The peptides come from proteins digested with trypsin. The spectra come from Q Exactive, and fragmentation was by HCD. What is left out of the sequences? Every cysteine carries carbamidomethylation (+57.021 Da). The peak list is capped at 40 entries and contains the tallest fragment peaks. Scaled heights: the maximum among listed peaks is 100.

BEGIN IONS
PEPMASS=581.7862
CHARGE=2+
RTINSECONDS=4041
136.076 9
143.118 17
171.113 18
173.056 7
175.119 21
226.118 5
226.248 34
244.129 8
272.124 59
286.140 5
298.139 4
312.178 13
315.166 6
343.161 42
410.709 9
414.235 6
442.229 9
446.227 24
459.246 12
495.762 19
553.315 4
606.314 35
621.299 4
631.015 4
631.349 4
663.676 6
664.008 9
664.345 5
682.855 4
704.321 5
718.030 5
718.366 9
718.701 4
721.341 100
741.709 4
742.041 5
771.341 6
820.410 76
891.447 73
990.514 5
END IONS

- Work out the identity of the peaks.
  175.119,y1 +R
312.178,y2 +H
459.246,y3 +F
606.314,y4 +F
721.341,y5 +D
820.410,y6 +V
410.709,y6^2
891.447,y7 +A
446.227,y7^2
990.514,y8 +V
495.762,y8^2
173.056,b2 +GD
272.124,b3 +V
343.161,b4 +A
442.229,b5 +V
704.321,b7 +DF
244.129,a3
315.166,a4
414.235,a5
143.118,internal VA-28
171.113,internal VA
286.140,internal DVA

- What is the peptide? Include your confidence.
  GDVAVDFFHR [99%]

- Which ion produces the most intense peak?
  m/z 721.341 is labelled y5, which refers to the last 5 residues (DFFHR), charge 1+.

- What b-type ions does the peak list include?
  b2, b3, b4, b5 and b7.

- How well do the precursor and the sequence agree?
  The calculated m/z is 581.7856, so the error is +1.0 ppm.